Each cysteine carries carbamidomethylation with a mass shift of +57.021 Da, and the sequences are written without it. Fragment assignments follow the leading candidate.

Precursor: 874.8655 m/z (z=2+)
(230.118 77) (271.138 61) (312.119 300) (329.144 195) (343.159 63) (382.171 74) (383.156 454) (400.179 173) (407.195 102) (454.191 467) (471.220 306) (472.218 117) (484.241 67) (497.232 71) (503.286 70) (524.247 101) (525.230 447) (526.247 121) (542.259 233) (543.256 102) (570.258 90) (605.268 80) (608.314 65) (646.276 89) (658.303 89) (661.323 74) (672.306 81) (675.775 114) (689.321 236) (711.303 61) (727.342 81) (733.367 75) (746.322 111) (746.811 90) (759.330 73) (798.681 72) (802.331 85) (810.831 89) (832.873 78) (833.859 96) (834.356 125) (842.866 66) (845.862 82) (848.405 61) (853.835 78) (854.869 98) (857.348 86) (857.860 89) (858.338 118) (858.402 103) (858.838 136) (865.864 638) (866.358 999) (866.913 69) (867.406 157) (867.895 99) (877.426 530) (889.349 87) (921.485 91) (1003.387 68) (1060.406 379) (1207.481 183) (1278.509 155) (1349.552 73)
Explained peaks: 407.195 (y3 +MEK), 570.258 (y4 +Y), 889.349 (y7 +DGM[Oxidation]), 1003.387 (y8 +N), 1060.406 (y9 +G), 1207.481 (y10 +F), 1278.509 (y11 +A), 1349.552 (y12 +A), 746.322 (y14^2 +AA), 810.831 (y15^2 +E), 329.144 (b3 +QEA), 400.179 (b4 +A), 471.220 (b5 +A), 542.259 (b6 +A), 689.321 (b7 +F), 802.331 (y15-NH3^2), 312.119 (b3-NH3), 382.171 (b4-H2O), 383.156 (b4-NH3), 454.191 (b5-NH3), 524.247 (b6-H2O), 525.230 (b6-NH3), 672.306 (b7-NH3), 230.118 (a2), 842.866 (precursor-CH4SO^2), 865.864 (precursor-H2O^2), 866.358 (precursor-NH3^2), 343.159 (int(EAAA))
Suggested sequence: QEAAAAFGNDGM[Oxidation]YMEK (high, 98%)
PTMs: oxidation on M12
Molecular formula: C73H109N19O27S2
Error: -1.0 ppm
Cleavages seen: 11 of 15
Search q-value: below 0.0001
Precursor neutral mass: 1747.716 Da
Order not shown by the fragments: D10-M12, M14-K16

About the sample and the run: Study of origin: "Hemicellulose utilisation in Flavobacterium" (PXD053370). The analysed material came from Flavobacterium sp. F52. Experimental condition: material: whole cells; medium: minimal A medium with glucose. Protease for the digest: trypsin. Mass spectrometer: Orbitrap Fusion.